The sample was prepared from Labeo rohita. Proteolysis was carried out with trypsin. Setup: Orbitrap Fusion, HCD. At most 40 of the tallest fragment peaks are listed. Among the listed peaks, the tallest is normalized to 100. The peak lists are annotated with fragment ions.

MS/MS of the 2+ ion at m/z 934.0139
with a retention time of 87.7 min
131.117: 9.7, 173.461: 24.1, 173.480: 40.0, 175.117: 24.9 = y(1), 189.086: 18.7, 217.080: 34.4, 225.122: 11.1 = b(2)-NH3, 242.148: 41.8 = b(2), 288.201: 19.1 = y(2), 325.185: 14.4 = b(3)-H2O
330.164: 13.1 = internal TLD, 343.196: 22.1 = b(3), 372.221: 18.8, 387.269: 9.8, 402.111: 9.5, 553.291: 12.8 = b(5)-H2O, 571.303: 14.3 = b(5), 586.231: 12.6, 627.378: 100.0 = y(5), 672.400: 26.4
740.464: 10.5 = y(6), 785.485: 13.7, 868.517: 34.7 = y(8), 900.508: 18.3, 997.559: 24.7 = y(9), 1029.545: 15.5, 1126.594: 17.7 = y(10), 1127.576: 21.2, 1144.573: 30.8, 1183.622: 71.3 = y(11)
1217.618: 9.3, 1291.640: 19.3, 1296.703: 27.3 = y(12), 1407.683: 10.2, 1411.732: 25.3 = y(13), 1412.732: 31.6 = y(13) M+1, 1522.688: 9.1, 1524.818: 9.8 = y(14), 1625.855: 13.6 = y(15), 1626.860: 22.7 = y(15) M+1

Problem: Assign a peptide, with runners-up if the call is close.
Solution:
* IQTLDLGEEGAIPLEIR [99%]